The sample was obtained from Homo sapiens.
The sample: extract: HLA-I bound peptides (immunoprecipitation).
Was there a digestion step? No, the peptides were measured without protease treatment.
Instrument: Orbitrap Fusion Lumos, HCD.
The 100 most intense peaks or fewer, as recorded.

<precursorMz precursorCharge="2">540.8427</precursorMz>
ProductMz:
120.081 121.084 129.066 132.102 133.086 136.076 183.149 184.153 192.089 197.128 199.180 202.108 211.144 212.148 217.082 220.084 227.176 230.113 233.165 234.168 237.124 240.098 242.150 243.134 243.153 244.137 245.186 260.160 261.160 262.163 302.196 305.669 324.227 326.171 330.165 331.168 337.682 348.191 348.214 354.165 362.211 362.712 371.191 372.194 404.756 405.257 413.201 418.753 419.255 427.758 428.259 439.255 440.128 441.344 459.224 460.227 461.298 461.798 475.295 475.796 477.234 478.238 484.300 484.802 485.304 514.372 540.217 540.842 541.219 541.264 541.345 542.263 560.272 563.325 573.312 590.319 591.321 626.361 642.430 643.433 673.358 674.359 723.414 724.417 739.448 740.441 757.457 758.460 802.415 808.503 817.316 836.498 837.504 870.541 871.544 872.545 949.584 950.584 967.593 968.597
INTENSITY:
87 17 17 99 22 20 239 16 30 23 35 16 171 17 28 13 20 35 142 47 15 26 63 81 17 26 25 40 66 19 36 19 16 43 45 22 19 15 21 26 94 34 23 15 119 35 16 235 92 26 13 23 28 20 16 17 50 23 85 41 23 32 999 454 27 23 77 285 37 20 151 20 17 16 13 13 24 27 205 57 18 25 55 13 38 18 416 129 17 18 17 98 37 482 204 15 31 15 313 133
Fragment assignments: 132.10 -> y1, 183.15 -> a2, 184.15 -> a2 isotope, 211.14 -> b2, 212.15 -> b2 isotope, 227.18 -> y2-H2O, 245.19 -> y2, 324.23 -> b3, 326.17 -> int. PLD, 362.21 -> b6^2+, 362.71 -> b6^2+ isotope, 418.75 -> b7^2+, 419.26 -> b7^2+ isotope, 439.26 -> b4, 475.30 -> b8^2+, 475.80 -> b8^2+ isotope, 484.30 -> y8^2+, 484.80 -> y8^2+ isotope, 485.30 -> y8^2+ 2nd isotope, 514.37 -> y4, 540.84 -> precursor^2+, 541.35 -> precursor^2+ isotope, 642.43 -> y5, 643.43 -> y5 isotope, 723.41 -> b6, 724.42 -> b6 isotope, 739.45 -> y6-H2O, 757.46 -> y6, 758.46 -> y6 isotope, 808.50 -> a7, 836.50 -> b7, 837.50 -> b7 isotope, 870.54 -> y7, 871.54 -> y7 isotope, 872.55 -> y7 2nd isotope, 949.58 -> b8, 950.58 -> b8 isotope, 967.59 -> y8, 968.60 -> y8 isotope
Top hit: LPLDQRLLI
How sure: 99%
Modifications: none | Error: +0.5 ppm | Cleavages seen: 8 of 8 | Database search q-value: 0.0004 | Protein match: Kelch-like protein 3 (KLHL3, Q9UH77) | Measured neutral mass: 1079.671 Da | Order not shown by the fragments: none